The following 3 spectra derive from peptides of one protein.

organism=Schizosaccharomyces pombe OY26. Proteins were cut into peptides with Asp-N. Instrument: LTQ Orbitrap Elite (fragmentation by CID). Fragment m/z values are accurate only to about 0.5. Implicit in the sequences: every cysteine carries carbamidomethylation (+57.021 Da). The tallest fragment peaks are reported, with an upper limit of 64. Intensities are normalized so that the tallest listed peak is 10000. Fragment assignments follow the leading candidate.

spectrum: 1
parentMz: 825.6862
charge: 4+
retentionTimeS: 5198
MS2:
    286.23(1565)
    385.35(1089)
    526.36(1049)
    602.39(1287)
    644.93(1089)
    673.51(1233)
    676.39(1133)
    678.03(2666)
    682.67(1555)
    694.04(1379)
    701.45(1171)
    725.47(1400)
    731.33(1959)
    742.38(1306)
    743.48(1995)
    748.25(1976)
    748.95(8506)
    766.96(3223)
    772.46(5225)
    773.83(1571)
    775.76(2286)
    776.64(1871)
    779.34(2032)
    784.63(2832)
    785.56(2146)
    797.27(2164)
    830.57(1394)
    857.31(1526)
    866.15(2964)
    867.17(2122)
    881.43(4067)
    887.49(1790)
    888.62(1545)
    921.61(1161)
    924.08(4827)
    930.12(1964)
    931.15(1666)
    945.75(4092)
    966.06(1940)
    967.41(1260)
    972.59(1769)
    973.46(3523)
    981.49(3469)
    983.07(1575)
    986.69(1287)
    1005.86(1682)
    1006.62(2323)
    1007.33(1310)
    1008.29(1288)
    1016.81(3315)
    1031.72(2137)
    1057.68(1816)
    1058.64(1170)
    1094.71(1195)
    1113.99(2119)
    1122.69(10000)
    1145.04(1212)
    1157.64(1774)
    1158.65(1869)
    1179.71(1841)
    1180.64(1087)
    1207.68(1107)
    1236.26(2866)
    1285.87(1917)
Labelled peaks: y(13)++ = 784.63, y(14)++ = 866.15, y(15)++ = 930.12, y(17)+++ = 678.03, y(20)++ = 1157.64, y(20)+++ = 772.46, b(3)+ = 286.23, b(4)+ = 385.35, b(7)+ = 731.33, b(8)+ = 830.57, b(9)+ = 887.49, b(10)+ = 986.69, b(11)+ = 1057.68, b(27)+++ = 983.07, b(19)++ or y(26)+++ = 972.59, b(11)+ isotope = 1058.64
Sequences that fit:
- DAVVFKAVGVAPDTAKYPNGARWYKQIATY [confident]

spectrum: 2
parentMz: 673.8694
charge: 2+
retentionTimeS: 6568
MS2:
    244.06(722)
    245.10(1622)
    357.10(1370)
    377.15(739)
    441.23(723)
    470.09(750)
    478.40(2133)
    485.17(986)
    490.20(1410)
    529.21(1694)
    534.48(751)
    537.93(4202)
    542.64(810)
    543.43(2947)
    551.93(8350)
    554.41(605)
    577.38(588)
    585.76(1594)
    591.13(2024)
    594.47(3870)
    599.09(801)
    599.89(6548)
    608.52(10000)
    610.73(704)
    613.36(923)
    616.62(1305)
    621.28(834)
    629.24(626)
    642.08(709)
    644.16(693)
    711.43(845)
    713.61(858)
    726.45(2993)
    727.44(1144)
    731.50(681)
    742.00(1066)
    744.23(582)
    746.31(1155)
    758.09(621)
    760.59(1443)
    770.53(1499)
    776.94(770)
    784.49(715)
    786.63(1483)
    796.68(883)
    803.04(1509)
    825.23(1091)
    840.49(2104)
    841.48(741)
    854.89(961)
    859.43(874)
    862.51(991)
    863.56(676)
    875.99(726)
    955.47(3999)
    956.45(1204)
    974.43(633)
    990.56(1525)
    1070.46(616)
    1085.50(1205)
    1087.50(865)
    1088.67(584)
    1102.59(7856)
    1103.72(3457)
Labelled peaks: y(2)+ = 245.10, y(5)+ = 621.28, y(7)+ = 862.51, y(8)+ = 990.56, y(11)++ = 616.62, b(3)+ = 244.06, b(4)+ = 357.10, b(5)+ = 485.17, b(6)+ = 613.36, b(7)+ = 726.45, b(8)+ = 840.49, b(9)+ = 955.47, b(9)++ = 478.40, b(10)+ = 1102.59, b(10)++ = 551.93, b(11)++ = 608.52, b(10)-NH3+ = 1085.50, b(7)+ isotope = 727.44, b(8)+ isotope = 841.48, y(7)+ isotope = 863.56, b(9)+ isotope = 956.45
Sequences that fit:
- DAGLKQLNDFLL [confident]

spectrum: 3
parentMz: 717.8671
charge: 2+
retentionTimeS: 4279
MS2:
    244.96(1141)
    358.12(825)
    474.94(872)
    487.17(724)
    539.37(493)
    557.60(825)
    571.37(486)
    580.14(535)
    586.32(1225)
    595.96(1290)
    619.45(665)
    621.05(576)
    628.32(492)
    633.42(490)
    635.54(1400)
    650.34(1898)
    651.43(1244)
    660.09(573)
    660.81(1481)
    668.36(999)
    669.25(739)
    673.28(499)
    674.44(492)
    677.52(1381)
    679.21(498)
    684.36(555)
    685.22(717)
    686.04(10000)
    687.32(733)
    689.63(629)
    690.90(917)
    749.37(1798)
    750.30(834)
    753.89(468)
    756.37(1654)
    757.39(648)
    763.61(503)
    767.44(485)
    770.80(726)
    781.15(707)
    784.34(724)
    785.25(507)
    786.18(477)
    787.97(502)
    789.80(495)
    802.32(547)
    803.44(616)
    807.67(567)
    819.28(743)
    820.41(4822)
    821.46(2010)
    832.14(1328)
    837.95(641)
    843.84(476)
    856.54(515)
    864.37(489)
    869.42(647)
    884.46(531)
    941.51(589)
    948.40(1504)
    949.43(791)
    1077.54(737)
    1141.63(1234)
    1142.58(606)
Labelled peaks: y(5)+ = 650.34, y(6)+ = 749.37, y(7)+ = 820.41, y(8)+ = 948.40, y(8)++ = 474.94, y(9)+ = 1077.54, y(9)++ = 539.37, y(10)++ = 595.96, y(11)++ = 660.81, b(2)+ = 244.96, b(3)+ = 358.12, b(4)+ = 487.17, b(8)+ = 941.51, b(10)+ = 1141.63, b(11)++ = 635.54, y(7)-H2O+ = 802.32, y(7)-NH3+ = 803.44, b(6)-H2O+ = 668.36, b(7)-H2O+ = 767.44, y(6)+ isotope = 750.30, y(7)+ isotope = 821.46, y(8)+ isotope = 949.43, b(10)+ isotope = 1142.58
Sequences that fit:
- DELEKAVRSIQM[Oxidation] [confident]

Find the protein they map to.
Elongation factor 1-beta (tef5, O74173).

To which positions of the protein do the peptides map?
DAGLKQLNDFLL (9-20), DAVVFKAVGVAPDTAKYPNGARWYKQIATY (34-63), DELEKAVRSIQM (145-156).

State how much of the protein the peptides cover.
Sequence coverage is 25% (54 of 214 residues).